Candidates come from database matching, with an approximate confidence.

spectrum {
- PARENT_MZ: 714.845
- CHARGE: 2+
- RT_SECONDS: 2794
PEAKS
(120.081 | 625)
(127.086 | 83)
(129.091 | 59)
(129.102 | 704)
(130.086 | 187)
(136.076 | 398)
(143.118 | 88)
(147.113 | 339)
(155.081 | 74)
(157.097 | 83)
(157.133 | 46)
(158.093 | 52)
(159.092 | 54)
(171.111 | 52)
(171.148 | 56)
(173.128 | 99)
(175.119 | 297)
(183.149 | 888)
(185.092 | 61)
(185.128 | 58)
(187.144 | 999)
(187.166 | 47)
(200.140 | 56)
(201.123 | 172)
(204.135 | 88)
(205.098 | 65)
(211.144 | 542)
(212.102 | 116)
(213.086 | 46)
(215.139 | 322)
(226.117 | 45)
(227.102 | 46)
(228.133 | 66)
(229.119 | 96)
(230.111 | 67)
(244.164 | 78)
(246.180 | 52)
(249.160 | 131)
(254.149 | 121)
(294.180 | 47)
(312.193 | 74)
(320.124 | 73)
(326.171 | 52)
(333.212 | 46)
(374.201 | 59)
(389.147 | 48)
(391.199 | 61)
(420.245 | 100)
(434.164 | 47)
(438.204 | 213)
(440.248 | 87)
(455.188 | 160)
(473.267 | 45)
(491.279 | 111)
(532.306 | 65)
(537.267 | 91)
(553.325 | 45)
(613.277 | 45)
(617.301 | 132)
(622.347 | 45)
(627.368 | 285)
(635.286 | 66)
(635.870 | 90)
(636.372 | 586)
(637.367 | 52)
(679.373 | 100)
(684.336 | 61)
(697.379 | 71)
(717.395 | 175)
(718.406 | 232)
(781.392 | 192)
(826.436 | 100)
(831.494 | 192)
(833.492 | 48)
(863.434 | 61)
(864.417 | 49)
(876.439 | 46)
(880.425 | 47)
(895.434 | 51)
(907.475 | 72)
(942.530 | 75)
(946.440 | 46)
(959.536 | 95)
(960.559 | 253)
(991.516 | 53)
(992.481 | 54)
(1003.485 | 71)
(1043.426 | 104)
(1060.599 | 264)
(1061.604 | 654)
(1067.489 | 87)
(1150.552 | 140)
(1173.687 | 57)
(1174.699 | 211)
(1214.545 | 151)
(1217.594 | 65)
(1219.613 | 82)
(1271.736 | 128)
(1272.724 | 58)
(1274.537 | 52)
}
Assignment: TIFGDNPFVSM[Oxidation]GK - 0.99
Modifications: oxidation on M11
Chemical formula: C64H97N15O20S
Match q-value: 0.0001
Species: Arabidopsis thaliana
Neutral mass: 1427.675 Da
Order not fixed by the main ion series: T1-I2, G4-D5, S10-M11
Fragment assignments: 120.081 (F immonium), 129.102 (y1-H2O), 130.086 (y1-NH3), 147.113 (y1), 187.144 (a2), 204.135 (y2), 215.139 (b2), 320.124 (internal FGD), 374.201 (y4-CH4SO), 391.199 (y7 2+), 434.164 (internal FGDN), 438.204 (y4), 537.267 (y5), 635.286 (internal PFVSM[Oxidation]G), 684.336 (y6), 717.395 (y7-CH4SO), 781.392 (y7), 895.434 (y8), 1003.485 (y10-CH4SO), 1067.489 (y10), 1150.552 (y11-CH4SO), 1214.545 (y11)

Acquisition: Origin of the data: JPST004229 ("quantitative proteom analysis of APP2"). Sample organism: Arabidopsis thaliana. Peptides were generated by digestion with trypsin. The instrument in this experiment was Orbitrap Exploris 480; ions were fragmented by HCD.